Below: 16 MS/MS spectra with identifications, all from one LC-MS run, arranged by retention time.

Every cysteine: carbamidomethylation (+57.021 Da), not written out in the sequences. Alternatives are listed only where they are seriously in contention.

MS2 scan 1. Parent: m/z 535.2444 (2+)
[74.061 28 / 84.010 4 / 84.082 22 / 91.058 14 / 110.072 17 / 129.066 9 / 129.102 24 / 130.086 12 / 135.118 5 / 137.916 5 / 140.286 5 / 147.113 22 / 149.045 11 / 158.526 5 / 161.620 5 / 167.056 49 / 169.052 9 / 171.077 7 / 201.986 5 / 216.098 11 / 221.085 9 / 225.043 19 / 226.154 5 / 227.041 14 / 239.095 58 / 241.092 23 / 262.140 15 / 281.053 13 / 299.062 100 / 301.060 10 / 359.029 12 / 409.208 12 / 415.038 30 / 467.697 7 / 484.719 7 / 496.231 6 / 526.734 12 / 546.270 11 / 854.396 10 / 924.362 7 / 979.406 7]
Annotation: 74.06 is a1; 84.08 is immonium K-17; 110.07 is immonium H; 129.10 is y1-18; 130.09 is y1-17; 147.11 is y1; 216.10 is b2; 262.14 is y2; 409.21 is y3; 484.72 is y8^2; 526.73 is p-17^2; 546.27 is y4; 854.40 is y7
First choice: TNGNHHFDK
Confidence: high
Other candidates: none in contention
Modified residues: none
Elemental formula: C45H64N16O15
Theoretical neutral mass: 1068.4737 Da
Precursor error: +0.5 ppm
Precursor neutral mass: 1068.474 Da
Order not fixed by the main ion series: G3-H5

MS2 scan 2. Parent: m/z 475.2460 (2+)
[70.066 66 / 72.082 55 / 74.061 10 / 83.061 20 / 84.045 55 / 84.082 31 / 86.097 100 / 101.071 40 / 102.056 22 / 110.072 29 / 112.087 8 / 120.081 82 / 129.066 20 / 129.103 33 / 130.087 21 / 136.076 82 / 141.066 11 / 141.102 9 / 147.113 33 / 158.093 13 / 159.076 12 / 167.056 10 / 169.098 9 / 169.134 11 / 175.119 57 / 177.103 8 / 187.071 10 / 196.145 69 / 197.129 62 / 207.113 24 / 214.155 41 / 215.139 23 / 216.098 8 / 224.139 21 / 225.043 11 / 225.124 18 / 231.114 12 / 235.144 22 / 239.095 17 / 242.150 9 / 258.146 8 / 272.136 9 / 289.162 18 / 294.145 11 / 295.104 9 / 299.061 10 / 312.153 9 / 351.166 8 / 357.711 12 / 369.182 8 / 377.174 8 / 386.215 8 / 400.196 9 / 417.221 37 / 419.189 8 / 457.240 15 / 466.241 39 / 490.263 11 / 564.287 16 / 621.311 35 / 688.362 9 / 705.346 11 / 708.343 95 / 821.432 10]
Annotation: 84.05 is immonium Q-17; 86.10 is immonium L/I; 101.07 is a1; 112.09 is immonium R-17; 120.08 is immonium F; 158.09 is y1-17; 175.12 is y1; 214.16 is a2; 224.14 is b2-18; 225.12 is b2-17; 242.15 is b2; 258.15 is int(LSG); 272.14 is y2-17; 289.16 is y2; 312.15 is b3-17; 400.20 is y3-17; 417.22 is y3; 466.24 is p-18^2; 564.29 is y4; 621.31 is y5; 708.34 is y6; 821.43 is y7
First choice: QLSGFQNR
Confidence: high
Other candidates: none in contention
Modified residues: none
Elemental formula: C40H64N14O13
Theoretical neutral mass: 948.4777 Da
Precursor error: -0.3 ppm
Precursor neutral mass: 948.477 Da
Order not fixed by the main ion series: none

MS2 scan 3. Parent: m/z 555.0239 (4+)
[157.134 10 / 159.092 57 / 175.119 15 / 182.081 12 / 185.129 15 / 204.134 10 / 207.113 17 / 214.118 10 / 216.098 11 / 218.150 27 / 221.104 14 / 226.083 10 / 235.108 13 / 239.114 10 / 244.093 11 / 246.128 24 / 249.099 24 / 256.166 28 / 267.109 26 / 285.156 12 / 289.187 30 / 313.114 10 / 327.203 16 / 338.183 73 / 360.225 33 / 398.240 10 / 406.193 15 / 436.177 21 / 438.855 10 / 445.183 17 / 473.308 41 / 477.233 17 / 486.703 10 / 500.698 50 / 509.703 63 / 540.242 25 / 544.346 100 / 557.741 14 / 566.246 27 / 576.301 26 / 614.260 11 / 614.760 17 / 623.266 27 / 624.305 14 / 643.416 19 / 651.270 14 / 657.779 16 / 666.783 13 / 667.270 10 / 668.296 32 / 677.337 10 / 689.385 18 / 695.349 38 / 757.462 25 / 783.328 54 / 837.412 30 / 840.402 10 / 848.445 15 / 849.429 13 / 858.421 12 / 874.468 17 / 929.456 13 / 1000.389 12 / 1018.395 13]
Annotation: 157.13 is int(AL-28); 185.13 is int(AL); 214.12 is int(NV); 216.10 is int(SQ); 218.15 is y2; 226.08 is int(NE-18); 239.11 is a2; 244.09 is int(NE); 249.10 is b2-18; 256.17 is int(ALA); 267.11 is b2; 285.16 is int(NVA); 289.19 is y3; 327.20 is int(ALAA); 360.23 is y4; 398.24 is int(NVAL); 436.18 is b7-18^2; 445.18 is b7^2; 473.31 is y5; 500.70 is b8-18^2; 509.70 is b8^2; 544.35 is y6; 566.25 is b9^2; 614.26 is b10-18^2; 614.76 is b10-17^2; 623.27 is b10^2; 643.42 is y7; 657.78 is b11-18^2; 666.78 is b11^2; 757.46 is y8; 1000.39 is b8-18; 1018.40 is b8
First choice: EHQEHNNELNSQNVALAAAK
Confidence: high
Other candidates: none in contention
Modified residues: none
Elemental formula: C91H145N31O34
Theoretical neutral mass: 2216.0570 Da
Precursor error: +4.3 ppm
Precursor neutral mass: 2216.066 Da
Order not fixed by the main ion series: E1-H2, Q3-N7, A19-K20

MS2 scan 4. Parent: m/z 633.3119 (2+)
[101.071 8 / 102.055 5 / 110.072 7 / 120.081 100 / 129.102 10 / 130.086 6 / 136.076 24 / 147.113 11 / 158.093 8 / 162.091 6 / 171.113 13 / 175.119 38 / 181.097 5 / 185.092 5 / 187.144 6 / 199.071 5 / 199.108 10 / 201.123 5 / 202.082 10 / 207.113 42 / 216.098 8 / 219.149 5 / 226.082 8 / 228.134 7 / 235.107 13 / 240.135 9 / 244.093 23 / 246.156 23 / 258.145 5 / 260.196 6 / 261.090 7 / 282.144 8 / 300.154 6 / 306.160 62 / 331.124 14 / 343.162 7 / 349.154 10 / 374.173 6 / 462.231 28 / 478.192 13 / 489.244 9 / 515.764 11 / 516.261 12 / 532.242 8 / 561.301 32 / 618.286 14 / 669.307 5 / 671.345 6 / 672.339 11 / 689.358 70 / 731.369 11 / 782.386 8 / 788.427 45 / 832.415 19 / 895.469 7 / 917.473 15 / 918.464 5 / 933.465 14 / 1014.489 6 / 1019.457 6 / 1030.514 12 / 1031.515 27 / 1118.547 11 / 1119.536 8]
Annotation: 101.07 is immonium Q; 102.06 is immonium E; 120.08 is immonium F; 158.09 is y1-17; 175.12 is y1; 202.08 is int(SN); 207.11 is a2; 216.10 is int(NE-28); 226.08 is int(NE-18); 228.13 is int(VQ); 235.11 is b2; 244.09 is int(NE); 246.16 is y2; 331.12 is int(SNE); 343.16 is int(NEV); 349.15 is b3; 462.23 is y4; 478.19 is b4; 516.26 is y9^2; 561.30 is y5; 671.35 is y6-18; 672.34 is y6-17; 689.36 is y6; 788.43 is y7; 917.47 is y8; 1014.49 is y9-17; 1031.52 is y9; 1118.55 is y10
First choice: FSNEVQVSEAR
Confidence: high
Other candidates: none in contention
Modified residues: none
Elemental formula: C53H84N16O20
Theoretical neutral mass: 1264.6048 Da
Precursor error: +3.5 ppm
Precursor neutral mass: 1264.609 Da
Order not fixed by the main ion series: S8-E9

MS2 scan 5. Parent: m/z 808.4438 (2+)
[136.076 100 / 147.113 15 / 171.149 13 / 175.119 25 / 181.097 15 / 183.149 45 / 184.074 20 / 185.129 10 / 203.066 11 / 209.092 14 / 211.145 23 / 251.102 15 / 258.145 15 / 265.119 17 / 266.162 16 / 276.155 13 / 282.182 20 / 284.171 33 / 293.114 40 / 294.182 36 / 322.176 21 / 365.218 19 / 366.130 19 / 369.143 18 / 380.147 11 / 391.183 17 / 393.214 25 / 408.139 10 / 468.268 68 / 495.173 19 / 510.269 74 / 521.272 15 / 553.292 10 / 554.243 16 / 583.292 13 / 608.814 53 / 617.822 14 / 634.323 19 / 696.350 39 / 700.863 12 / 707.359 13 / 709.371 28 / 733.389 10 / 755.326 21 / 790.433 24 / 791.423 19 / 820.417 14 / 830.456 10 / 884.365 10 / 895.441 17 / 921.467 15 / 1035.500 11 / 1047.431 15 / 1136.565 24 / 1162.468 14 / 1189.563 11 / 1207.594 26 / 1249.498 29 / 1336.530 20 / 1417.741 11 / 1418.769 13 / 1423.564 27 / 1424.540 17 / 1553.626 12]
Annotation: 171.15 is a2; 175.12 is y1; 634.32 is y6; 700.86 is y14-17^2; 709.37 is y14^2; 733.39 is y7; 820.42 is y8; 921.47 is y9; 1035.50 is y10; 1136.57 is y11; 1207.59 is y12; 1417.74 is y14
First choice: VVPIATNTSVSSSTPR
Confidence: fairly high
Other candidates: none in contention
Modified residues: none
Elemental formula: C68H118N20O25
Theoretical neutral mass: 1614.8577 Da
Precursor error: +9.5 ppm
Precursor neutral mass: 1614.873 Da
Order not fixed by the main ion series: P3-I4, S11-P15

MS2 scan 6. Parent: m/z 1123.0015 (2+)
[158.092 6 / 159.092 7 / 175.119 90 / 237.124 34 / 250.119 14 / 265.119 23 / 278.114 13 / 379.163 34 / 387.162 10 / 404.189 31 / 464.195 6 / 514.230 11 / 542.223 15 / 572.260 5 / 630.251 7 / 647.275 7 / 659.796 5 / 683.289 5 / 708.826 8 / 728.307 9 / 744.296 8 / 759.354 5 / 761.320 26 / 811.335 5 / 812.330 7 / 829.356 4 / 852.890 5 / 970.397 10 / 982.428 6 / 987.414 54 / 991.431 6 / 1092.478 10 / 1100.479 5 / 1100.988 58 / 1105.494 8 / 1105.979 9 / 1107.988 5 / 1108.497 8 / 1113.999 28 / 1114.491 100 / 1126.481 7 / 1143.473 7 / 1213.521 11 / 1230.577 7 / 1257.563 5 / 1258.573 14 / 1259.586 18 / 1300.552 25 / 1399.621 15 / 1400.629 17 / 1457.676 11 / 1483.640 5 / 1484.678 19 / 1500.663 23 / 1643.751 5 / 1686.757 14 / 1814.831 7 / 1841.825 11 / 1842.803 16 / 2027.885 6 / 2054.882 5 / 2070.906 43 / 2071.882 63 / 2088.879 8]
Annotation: 158.09 is y1-17; 159.09 is immonium W; 175.12 is y1; 237.12 is a2; 250.12 is int(YN-28); 265.12 is b2; 278.11 is int(YN); 379.16 is b3; 387.16 is y3-17; 404.19 is y3; 464.20 is int(NYW); 514.23 is a4; 542.22 is b4; 572.26 is y9^2; 630.25 is y5-17; 647.28 is y5; 708.83 is y12^2; 728.31 is b5; 744.30 is y6-17; 759.35 is y13^2; 761.32 is y6; 811.34 is b6-18; 812.33 is b6-17; 829.36 is b6; 970.40 is y8-17; 982.43 is y16-17^2; 987.41 is y8; 1114.00 is p-18^2; 1114.49 is p-17^2; 1126.48 is y9-17; 1213.52 is y10-17; 1258.57 is b10; 1259.59 is b10+i; 1300.55 is y11-17; 1399.62 is y12-17; 1400.63 is y12-17+i; 1484.68 is b12; 1500.66 is y13-17; 1686.76 is y14-17; 1841.83 is b15; 2070.91 is b17
First choice: TYNYWTVSSRPENNENDR
Confidence: high
Other candidates: none in contention
Modified residues: none
Elemental formula: C95H137N29O35
Theoretical neutral mass: 2243.9832 Da
Precursor error: +2.3 ppm
Precursor neutral mass: 2243.988 Da
Order not fixed by the main ion series: T1-Y2, V7-S9, P11-E12, N14-E15, N16-D17

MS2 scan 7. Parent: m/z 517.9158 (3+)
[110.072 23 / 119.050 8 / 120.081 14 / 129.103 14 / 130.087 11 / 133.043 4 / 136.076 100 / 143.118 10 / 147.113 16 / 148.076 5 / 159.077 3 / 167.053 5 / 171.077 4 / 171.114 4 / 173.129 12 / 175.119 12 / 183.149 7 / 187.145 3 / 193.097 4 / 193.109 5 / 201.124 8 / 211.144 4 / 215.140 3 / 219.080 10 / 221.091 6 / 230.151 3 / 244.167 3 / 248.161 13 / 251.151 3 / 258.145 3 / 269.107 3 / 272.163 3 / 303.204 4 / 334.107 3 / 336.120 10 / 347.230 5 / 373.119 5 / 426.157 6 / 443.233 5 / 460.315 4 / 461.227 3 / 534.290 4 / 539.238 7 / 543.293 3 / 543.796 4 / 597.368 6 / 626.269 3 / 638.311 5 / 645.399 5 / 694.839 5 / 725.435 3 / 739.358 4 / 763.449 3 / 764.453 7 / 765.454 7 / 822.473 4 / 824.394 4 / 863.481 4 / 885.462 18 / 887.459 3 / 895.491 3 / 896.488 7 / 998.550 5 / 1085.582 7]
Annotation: 110.07 is immonium H; 129.10 is y1-18; 130.09 is y1-17; 133.04 is immonium C(cam); 136.08 is immonium Y; 147.11 is y1; 173.13 is int(SI-28); 193.10 is a2; 201.12 is int(SI); 219.08 is int(MS); 221.09 is b2; 230.15 is y2-18; 248.16 is y2; 251.15 is int(HL); 334.11 is int(DMS); 336.12 is b3; 347.23 is y3; 426.16 is int(CQH); 443.23 is y7^2; 460.32 is y4; 534.29 is y9-18^2; 539.24 is int(ICQH); 543.29 is y9^2; 597.37 is y5; 694.84 is y12^2; 725.44 is y6; 885.46 is y7; 998.55 is y8; 1085.58 is y9
First choice: YGDMSICQHLVTK
Confidence: high
Other candidates: none in contention
Modified residues: only the fixed ones
Elemental formula: C66H106N18O21S2
Theoretical neutral mass: 1550.7221 Da
Precursor error: +2.2 ppm
Precursor neutral mass: 1550.726 Da
Order not fixed by the main ion series: none

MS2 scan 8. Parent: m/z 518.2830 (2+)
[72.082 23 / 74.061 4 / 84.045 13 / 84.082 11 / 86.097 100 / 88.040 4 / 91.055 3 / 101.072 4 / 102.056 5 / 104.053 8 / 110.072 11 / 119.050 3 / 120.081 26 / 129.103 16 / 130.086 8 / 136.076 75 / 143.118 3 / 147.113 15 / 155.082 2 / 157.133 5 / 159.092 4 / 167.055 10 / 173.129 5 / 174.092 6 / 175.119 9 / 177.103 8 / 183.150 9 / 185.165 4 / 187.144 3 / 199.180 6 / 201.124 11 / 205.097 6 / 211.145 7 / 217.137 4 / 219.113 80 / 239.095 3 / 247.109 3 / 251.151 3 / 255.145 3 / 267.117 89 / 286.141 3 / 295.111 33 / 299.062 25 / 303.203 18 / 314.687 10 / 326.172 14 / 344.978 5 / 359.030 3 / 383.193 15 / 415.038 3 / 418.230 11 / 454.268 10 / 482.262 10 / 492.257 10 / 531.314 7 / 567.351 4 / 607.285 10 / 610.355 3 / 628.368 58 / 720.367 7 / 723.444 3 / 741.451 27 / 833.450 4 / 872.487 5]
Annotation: 72.08 is immonium V; 84.08 is immonium K-17; 86.10 is immonium L/I; 88.04 is immonium D; 104.05 is immonium M; 129.10 is y1-18; 130.09 is y1-17; 136.08 is immonium Y; 147.11 is y1; 183.15 is int(LP-28); 211.15 is int(LP); 267.12 is a2; 286.14 is int(LDG); 295.11 is b2; 303.20 is y3; 314.69 is y6^2; 326.17 is int(PLD); 383.19 is int(PLDG); 418.23 is y4; 482.26 is int(PLDGV); 531.31 is y5; 610.36 is y6-18; 628.37 is y6; 723.44 is y7-18; 741.45 is y7; 872.49 is y8
First choice: YMLPLDGVK
Confidence: high
Other candidates: none in contention
Modified residues: none
Elemental formula: C48H78N10O13S
Theoretical neutral mass: 1034.5471 Da
Precursor error: +4.2 ppm
Precursor neutral mass: 1034.551 Da
Order not fixed by the main ion series: G7-V8

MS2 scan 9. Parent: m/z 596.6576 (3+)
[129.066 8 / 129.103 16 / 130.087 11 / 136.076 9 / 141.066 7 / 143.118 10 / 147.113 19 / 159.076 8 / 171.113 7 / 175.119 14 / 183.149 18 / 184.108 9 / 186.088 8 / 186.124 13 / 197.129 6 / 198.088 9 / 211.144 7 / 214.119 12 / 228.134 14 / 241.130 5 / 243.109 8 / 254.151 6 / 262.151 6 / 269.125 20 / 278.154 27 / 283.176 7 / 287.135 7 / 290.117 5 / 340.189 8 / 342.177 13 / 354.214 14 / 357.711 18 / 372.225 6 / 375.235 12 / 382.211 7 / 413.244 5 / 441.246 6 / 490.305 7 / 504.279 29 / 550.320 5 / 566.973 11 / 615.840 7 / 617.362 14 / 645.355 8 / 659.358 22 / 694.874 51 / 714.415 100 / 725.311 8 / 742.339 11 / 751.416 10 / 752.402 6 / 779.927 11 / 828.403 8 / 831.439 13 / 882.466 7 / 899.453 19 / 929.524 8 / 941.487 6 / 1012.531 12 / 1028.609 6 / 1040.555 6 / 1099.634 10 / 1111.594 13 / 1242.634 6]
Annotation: 129.07 is b2; 129.10 is y1-18; 130.09 is y1-17; 147.11 is y1; 269.13 is b4-18; 278.15 is y2; 287.14 is b4; 290.12 is int(ASM); 382.21 is b5-18; 490.31 is y4; 550.32 is y10^2; 615.84 is y11^2; 659.36 is y12^2; 694.87 is y13^2; 751.42 is y14^2; 779.93 is y15^2; 929.52 is y8; 1099.63 is y10
First choice: AGTGIASMAVARPDLVMK
Confidence: high
Other candidates: none in contention
Modified residues: none
Elemental formula: C76H134N22O23S2
Theoretical neutral mass: 1786.9434 Da
Precursor error: +4.3 ppm
Precursor neutral mass: 1786.951 Da
Order not fixed by the main ion series: A1-G2, A9-V10, A11-D14, L15-V16
Probable co-eluting peptide: VQNVGDEFGQPIEISR/3 at m/z 596.64, with 175.12 is y1; 228.13 is b2; 262.15 is y2; 342.18 is b3; 375.24 is y3; 441.25 is b4; 504.28 is y4; 617.36 is y5; 714.42 is y6; 742.34 is b7

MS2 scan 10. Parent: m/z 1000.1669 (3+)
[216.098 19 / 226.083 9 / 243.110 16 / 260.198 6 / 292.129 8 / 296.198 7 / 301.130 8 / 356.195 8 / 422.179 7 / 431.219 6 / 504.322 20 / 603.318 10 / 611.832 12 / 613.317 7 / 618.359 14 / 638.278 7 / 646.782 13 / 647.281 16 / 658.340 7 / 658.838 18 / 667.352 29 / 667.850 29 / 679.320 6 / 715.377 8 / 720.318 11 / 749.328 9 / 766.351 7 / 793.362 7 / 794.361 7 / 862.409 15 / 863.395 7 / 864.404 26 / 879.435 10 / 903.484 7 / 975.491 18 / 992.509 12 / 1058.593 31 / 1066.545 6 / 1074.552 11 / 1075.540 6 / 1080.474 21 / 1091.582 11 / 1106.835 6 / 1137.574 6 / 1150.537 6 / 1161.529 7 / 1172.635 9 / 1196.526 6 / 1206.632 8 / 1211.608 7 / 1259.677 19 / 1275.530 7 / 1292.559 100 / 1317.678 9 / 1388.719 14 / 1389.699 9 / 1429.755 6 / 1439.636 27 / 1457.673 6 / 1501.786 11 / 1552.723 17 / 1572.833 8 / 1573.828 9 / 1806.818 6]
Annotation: 243.11 is int(NQ); 356.20 is int(NQL); 422.18 is y3; 431.22 is b8-18^2; 603.32 is b11^2; 638.28 is y12-17^2; 646.78 is y12^2; 647.28 is y12^2+i; 658.34 is b12-18^2; 658.84 is b12-17^2; 667.35 is b12^2; 667.85 is b12^2+i; 679.32 is y6; 715.38 is b13-17^2; 720.32 is y13^2; 749.33 is b7-17; 766.35 is b7; 793.36 is y7; 794.36 is y7+i; 862.41 is b8-17; 864.40 is y8; 879.44 is b8; 975.49 is b9-17; 992.51 is b9; 1074.55 is b10-17; 1080.47 is y10; 1091.58 is b10; 1275.53 is y12-17; 1292.56 is y12; 1429.76 is b13-17; 1439.64 is y13; 1552.72 is y14
First choice: QGIDTHNIIVNQLLFPDTDANGTVSCR
Confidence: high
Other candidates: none in contention
Modified residues: only the fixed ones
Elemental formula: C127H204N38O44S
Theoretical neutral mass: 2997.4614 Da
Precursor error: +5.8 ppm
Precursor neutral mass: 2997.479 Da
Order not fixed by the main ion series: Q1-N7, P16-D17, T18-D19, G22-V24, S25-R27

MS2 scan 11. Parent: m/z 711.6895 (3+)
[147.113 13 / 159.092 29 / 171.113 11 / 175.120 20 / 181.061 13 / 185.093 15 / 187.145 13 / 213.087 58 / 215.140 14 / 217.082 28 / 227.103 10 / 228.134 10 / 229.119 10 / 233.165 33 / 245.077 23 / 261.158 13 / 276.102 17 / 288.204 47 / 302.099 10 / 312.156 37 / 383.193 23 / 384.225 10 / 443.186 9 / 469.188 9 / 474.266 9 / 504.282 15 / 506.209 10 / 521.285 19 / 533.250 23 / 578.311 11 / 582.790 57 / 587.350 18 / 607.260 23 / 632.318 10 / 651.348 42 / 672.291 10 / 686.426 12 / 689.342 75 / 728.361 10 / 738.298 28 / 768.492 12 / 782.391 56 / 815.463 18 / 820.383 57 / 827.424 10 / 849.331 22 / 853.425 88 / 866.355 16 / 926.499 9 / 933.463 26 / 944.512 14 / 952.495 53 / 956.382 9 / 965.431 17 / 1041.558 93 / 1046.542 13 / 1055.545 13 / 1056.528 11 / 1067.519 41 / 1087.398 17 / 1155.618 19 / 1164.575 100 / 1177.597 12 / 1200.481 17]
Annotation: 147.11 is y1; 506.21 is y4; 607.26 is y5; 728.36 is b7; 738.30 is y6; 827.42 is b8; 849.33 is y7-17; 866.36 is y7; 926.50 is b9; 965.43 is y8; 1055.55 is b10
First choice: TGLINNDVVEIVQMTDDEK
Confidence: fairly high
Other candidates: none in contention
Modified residues: none
Elemental formula: C89H149N23O35S
Theoretical neutral mass: 2132.0307 Da
Precursor error: +7.5 ppm
Precursor neutral mass: 2132.047 Da
Order not fixed by the main ion series: T1-D7, D16-E18

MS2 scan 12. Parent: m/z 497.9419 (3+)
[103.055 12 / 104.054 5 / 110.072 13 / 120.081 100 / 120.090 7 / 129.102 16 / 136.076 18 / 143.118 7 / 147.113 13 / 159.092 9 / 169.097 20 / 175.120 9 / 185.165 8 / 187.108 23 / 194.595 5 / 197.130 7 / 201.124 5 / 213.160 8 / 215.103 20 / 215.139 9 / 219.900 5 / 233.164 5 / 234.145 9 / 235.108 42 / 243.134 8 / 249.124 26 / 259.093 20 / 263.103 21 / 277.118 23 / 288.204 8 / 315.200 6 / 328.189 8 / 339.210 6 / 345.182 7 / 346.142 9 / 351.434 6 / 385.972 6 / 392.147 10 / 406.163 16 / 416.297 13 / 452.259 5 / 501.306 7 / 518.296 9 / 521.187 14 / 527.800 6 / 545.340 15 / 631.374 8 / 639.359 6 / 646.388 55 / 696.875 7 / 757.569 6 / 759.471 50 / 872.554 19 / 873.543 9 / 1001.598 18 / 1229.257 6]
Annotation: 120.08 is immonium F; 129.10 is y1-18; 147.11 is y1; 187.11 is a2; 197.13 is int(IT-18); 215.10 is b2; 215.14 is int(IT); 235.11 is int(DF-28); 243.13 is int(EI); 249.12 is int(FE-28); 259.09 is int(EE); 263.10 is int(DF); 277.12 is int(FE); 392.15 is int(DFE); 406.16 is int(FEE); 416.30 is y3; 501.31 is y8^2; 521.19 is int(DFEE); 545.34 is y4; 639.36 is y10^2; 646.39 is y5; 696.88 is y11^2; 759.47 is y6; 872.55 is y7; 1001.60 is y8
First choice: VDFEEIITELRK
Confidence: high
Other candidates: none in contention
Modified residues: none
Elemental formula: C67H110N16O22
Theoretical neutral mass: 1490.7981 Da
Precursor error: +3.9 ppm
Precursor neutral mass: 1490.804 Da
Order not fixed by the main ion series: F3-E4, L10-R11

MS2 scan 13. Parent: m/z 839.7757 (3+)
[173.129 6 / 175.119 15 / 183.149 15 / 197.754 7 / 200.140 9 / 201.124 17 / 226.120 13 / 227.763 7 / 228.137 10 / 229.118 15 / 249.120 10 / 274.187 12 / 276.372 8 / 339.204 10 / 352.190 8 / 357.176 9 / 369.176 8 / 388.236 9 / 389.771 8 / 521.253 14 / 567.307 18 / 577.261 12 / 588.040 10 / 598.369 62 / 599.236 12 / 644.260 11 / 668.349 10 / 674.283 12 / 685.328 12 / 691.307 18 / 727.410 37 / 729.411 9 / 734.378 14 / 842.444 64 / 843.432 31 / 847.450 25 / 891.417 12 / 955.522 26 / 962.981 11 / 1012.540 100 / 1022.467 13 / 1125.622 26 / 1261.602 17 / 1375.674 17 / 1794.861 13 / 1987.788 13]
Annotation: 175.12 is y1; 201.12 is int(LD-28); 229.12 is int(LD); 274.19 is y2; 357.18 is int(NEL); 388.24 is y3; 577.26 is b5; 598.37 is y5; 674.28 is b6-17; 691.31 is b6; 727.41 is y6; 842.44 is y7; 955.52 is y8; 1012.54 is y9; 1022.47 is b9; 1125.62 is y10; 1261.60 is b12-18; 1375.67 is b13-17
First choice: YGNELNPSFVGTLLGLDEPLNVR
Confidence: high
Other candidates: none in contention
Modified residues: none
Elemental formula: C113H177N29O36
Theoretical neutral mass: 2516.2911 Da
Precursor error: +5.6 ppm
Precursor neutral mass: 2516.305 Da
Order not fixed by the main ion series: Y1-L5, P7-F9, V10-L13, P19-L20

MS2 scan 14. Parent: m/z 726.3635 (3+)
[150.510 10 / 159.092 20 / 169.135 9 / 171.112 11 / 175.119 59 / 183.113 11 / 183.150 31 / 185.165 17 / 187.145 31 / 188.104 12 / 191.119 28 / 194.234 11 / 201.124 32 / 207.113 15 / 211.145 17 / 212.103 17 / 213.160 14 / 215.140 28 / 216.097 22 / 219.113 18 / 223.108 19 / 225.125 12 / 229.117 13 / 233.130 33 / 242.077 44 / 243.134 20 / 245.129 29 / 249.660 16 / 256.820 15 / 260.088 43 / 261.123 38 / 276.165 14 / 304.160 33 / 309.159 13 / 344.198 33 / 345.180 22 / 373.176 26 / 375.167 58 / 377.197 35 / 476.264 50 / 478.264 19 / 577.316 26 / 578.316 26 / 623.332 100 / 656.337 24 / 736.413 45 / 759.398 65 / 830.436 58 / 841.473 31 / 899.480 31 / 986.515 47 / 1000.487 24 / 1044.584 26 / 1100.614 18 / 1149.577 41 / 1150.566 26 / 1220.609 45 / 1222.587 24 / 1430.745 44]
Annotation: 175.12 is y1; 242.08 is b3-18; 260.09 is b3; 345.18 is a4; 373.18 is b4; 375.17 is int(PYN); 377.20 is y3; 476.26 is y4; 623.33 is y5; 656.34 is int(PYNPLA); 736.41 is y6; 899.48 is y7; 986.52 is y8; 1149.58 is y9; 1220.61 is y10; 1430.75 is y12
First choice: GSDIPYNPLAYSYLFVAMR
Confidence: high
Other candidates: none in contention
Modified residues: none
Elemental formula: C102H149N23O28S
Theoretical neutral mass: 2176.0663 Da
Precursor error: +1.1 ppm
Precursor neutral mass: 2176.069 Da
Order not fixed by the main ion series: G1-D3, P5-N7, P8-L9, A17-M18

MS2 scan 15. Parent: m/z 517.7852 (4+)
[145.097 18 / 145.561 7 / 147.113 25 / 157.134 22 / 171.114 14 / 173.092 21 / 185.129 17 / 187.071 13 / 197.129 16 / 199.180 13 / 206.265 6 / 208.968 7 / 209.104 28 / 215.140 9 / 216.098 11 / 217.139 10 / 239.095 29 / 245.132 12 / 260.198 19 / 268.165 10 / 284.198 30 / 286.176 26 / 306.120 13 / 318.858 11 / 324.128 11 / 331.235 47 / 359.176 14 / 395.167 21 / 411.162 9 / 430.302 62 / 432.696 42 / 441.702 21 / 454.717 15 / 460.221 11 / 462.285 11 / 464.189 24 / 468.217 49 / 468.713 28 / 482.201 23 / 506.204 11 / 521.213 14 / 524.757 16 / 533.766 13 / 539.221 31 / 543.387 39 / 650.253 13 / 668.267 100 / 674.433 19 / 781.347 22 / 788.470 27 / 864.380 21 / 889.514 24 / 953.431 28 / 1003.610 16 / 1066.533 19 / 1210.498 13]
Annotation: 145.10 is int(TA-28); 147.11 is y1; 157.13 is int(AL-28); 171.11 is int(VA); 173.09 is int(TA); 185.13 is int(AL); 187.07 is int(AD); 197.13 is int(LT-18); 209.10 is b2; 215.14 is int(LT); 216.10 is int(TN); 217.14 is int(ML-28); 245.13 is int(ML); 260.20 is y2; 268.17 is int(LTA-18); 284.20 is int(LVA); 286.18 is int(LTA); 306.12 is b3-18; 324.13 is b3; 331.24 is y3; 359.18 is int(NML); 395.17 is b4; 430.30 is y4; 432.70 is b9-18^2; 441.70 is b9^2; 460.22 is int(LTNM); 464.19 is b5-18; 468.22 is b10-18^2; 482.20 is b5; 521.21 is b6-18; 524.76 is b11-18^2; 533.77 is b11^2; 539.22 is b6; 543.39 is y5; 650.25 is b7-18; 668.27 is b7; 674.43 is y6; 781.35 is b8; 788.47 is y7; 864.38 is b9-18; 889.51 is y8; 953.43 is b10; 1066.53 is b11
First choice: HADASGELTALLTNMLVAIK
Confidence: high
Other candidates: none in contention
Modified residues: none
Elemental formula: C90H154N24O29S
Theoretical neutral mass: 2067.1034 Da
Precursor error: +4.0 ppm
Precursor neutral mass: 2067.112 Da
Order not fixed by the main ion series: H1-A2

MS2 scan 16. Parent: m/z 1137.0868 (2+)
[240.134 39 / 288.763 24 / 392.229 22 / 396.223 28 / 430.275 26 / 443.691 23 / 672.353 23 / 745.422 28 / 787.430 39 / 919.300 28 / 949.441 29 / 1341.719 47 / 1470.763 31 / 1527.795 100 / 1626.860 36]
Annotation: 240.13 is b3-18; 430.28 is y4; 787.43 is y7; 1341.72 is y12; 1470.76 is y13; 1527.80 is y14; 1626.86 is y15
First choice: GVTATGCVGEDVVQLLEDAIAR
Confidence: fairly high
Other candidates: none in contention
Modified residues: only the fixed ones
Elemental formula: C95H161N27O35S
Theoretical neutral mass: 2272.1369 Da
Precursor error: +9.7 ppm
Precursor neutral mass: 2272.159 Da
Order not fixed by the main ion series: G1-C7, D11-L15, L16-D18, A19-R22

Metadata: The proteins underwent trypsin digestion. These are HCD spectra.